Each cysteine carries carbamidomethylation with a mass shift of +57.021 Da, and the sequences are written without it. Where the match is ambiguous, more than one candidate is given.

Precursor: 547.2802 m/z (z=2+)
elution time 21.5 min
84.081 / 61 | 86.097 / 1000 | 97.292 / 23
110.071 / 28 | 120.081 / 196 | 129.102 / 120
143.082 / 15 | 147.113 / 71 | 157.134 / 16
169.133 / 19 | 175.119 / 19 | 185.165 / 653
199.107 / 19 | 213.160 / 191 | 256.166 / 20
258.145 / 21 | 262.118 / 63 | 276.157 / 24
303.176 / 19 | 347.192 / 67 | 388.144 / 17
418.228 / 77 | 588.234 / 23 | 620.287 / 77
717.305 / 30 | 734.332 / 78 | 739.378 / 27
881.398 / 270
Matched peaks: 147.113 is y1 +K, 276.157 is y2 +E, 347.192 is y3 +A, 418.228 is y4 +A, 620.287 is y6 +SD, 734.332 is y7 +N, 881.398 is y8 +F, 213.160 is b2 +IV, 129.102 is y1-H2O, 258.145 is y2-H2O, 717.305 is y7-NH3, 185.165 is a2, 143.082 is internal AA, 262.118 is internal FN, 388.144 is internal NSDA, 84.081 is imm K-NH3, 86.097 is imm L/I, 120.081 is imm F
Possible peptides:
  IVFNSDAAEK - 0.99
Mods: none | Formula: C48H76N12O17 | Calculated monoisotopic mass: 1092.5451 Da | Precursor error: +0.6 ppm | Explained intensity: 93% | Cleavages seen: 7 of 9 | From protein: Pyruvate, phosphate dikinase (CCNA_01538, A0A0H3C7L8) | Position in protein: 427-436 | Protein's organism: Caulobacter vibrioides | Neutral mass: 1092.546 Da

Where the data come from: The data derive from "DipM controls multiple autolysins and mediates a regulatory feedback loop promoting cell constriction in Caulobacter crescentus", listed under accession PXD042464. Sample from Caulobacter vibrioides. The sample: strain: NA1000 derivative; material: cells; extract: anti-FLAG co-immunoprecipitation after formaldehyde crosslinking. The protein sample was treated with trypsin for digestion. MS/MS on Q Exactive Plus, fragmentation by HCD.